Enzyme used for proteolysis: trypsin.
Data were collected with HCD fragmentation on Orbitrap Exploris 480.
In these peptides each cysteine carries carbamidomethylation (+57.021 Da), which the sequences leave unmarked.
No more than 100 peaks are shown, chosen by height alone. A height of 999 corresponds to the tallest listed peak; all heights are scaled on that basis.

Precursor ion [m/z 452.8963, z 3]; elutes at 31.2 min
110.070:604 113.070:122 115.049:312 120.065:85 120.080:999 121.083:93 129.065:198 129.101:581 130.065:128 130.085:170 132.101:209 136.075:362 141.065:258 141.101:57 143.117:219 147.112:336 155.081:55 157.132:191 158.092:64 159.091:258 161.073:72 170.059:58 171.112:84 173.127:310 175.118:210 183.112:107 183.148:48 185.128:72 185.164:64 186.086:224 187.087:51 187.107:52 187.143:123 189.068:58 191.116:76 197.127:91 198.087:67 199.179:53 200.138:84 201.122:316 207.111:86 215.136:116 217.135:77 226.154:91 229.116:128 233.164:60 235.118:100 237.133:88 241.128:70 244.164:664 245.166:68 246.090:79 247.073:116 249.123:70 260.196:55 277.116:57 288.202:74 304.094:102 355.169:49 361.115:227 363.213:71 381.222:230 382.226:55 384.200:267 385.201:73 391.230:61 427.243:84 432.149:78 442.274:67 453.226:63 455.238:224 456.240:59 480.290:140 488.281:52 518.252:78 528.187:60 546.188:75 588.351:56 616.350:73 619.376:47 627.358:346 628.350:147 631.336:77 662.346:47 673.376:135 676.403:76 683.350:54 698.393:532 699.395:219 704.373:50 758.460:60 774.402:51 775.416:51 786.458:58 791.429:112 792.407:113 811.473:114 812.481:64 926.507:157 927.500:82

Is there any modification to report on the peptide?
Negative.

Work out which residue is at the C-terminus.
K (lysine).

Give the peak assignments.
* 147.112 = y1
* 244.164 = y2
* 381.222 = y3
* 191.116 = y3++
* 480.290 = y4
* 627.358 = y5
* 698.393 = y6
* 811.473 = y7
* 926.507 = y8
* 115.049 = b2
* 186.086 = b3
* 546.188 = b7
* 129.101 = y1-H2O
* 130.085 = y1-NH3
* 226.154 = y2-H2O
* 363.213 = y3-H2O
* 455.238 = y8-NH3++
* 528.187 = b7-H2O
* 158.092 = a3
* 246.090 = internal-GGM
* 304.094 = internal-GMD
* 361.115 = internal-GGMD
* 384.200 = internal-FVH
* 110.070 = imm. H
* 120.080 = imm. F
* 121.083 = imm. F isotope
* 245.166 = y2 isotope
* 382.226 = y3 isotope
* 385.201 = internal-FVH isotope
* 699.395 = y6 isotope
* 812.481 = y7 isotope

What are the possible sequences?
GGAGGMDIAFVHPK - 99%

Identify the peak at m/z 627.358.
m/z 627.358 is labelled y5, which refers to the last 5 residues (FVHPK), charge 1+.

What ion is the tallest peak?
For m/z 120.080, the assignment is imm. F: the immonium ion of phenylalanine.

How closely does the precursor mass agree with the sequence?
Theoretical m/z 452.8958; mass error +1.1 ppm.

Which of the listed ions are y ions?
y1, y2, y3, y4, y5, y6, y7 and y8.